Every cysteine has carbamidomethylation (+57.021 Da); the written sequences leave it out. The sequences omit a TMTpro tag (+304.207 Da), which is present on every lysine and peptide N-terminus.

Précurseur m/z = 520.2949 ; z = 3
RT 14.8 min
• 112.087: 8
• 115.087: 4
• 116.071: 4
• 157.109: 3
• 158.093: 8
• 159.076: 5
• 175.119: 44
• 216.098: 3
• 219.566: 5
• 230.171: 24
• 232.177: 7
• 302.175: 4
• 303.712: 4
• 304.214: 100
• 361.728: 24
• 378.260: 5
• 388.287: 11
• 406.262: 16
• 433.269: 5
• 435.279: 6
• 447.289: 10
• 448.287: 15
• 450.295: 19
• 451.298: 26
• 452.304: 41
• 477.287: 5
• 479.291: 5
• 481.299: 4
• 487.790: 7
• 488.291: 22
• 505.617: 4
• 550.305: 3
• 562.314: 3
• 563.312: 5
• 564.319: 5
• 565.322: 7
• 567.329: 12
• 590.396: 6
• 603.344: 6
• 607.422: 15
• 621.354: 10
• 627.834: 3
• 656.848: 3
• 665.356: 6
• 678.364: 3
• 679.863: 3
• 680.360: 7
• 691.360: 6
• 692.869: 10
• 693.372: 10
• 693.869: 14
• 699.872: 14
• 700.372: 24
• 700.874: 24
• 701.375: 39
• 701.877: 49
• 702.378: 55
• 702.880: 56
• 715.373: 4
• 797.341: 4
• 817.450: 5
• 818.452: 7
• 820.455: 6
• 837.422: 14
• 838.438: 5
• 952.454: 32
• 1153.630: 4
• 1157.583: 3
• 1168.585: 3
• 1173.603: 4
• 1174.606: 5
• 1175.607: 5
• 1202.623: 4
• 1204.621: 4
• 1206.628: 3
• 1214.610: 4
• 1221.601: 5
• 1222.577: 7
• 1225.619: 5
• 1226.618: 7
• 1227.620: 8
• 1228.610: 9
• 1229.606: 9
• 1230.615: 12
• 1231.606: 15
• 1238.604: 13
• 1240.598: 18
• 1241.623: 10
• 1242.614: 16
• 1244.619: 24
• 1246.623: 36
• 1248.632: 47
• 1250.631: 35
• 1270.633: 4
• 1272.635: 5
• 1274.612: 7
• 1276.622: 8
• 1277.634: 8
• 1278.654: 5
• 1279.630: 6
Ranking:
1) TNTTDDKR: 0.98
Chemical formula: C52[13C]14H113N15[15N]4O23
Error: +1.3 ppm
Order not shown by the fragments: N2-T3, T4-D5
Annotation:
- y1, 175.119
- y2, 607.422
- y2++, 304.214
- y3++, 361.728
- b1, 406.262
- b3, 621.354
- b5, 837.422
- b6, 952.454
- y1-H2O, 157.109
- y1-NH3, 158.093
- y2-NH3, 590.396
- y4-NH3, 820.455
- b3-H2O, 603.344
- imm(R-NH3), 112.087

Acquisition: Material from Arabidopsis thaliana was analysed. Nine-day-old seedlings were lysed in SDT buffer, digested with trypsin by FASP, and 100 µg peptides per sample were TMT-labelled. The pooled peptides were fractionated and analysed by LC-MS/MS on a Q Exactive HF. The sample: material: seedlings; medium: MS solid medium. Proteolysis: trypsin. Acquisition details: instrument Q Exactive HF, fragmentation HCD.